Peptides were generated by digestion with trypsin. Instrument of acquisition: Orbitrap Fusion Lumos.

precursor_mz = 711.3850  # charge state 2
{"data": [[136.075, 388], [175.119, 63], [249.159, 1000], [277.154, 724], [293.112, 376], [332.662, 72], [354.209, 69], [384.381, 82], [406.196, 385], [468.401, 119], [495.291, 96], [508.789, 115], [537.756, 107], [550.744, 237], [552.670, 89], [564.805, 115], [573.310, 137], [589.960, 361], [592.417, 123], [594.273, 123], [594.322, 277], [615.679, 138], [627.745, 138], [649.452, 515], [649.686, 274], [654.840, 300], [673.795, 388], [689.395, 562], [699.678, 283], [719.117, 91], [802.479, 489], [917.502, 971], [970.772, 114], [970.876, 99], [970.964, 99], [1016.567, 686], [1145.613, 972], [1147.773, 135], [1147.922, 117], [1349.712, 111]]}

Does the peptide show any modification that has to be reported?
No, none to report.

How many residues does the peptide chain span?
The peptide has 12 residues.

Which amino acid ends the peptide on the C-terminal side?
Lysine [K].

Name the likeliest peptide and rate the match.
LYEVDLGQQTKK (99%)

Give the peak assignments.
imm(Y) 136.075 | a(2) 249.159 | b(2) 277.154 | internal-YE 293.112 | b(3) 406.196 | y(9)++ 508.789 | y(10)++ 573.310 | y(11)++ 654.840 | y(6) 689.395 | y(7) 802.479 | y(8) 917.502 | y(9) 1016.567 | y(10) 1145.613

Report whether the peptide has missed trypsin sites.
1, on the C-terminal side of K11.

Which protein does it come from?
Uncharacterized protein (SS50377_10269, V6M7D1), residues 10 to 21.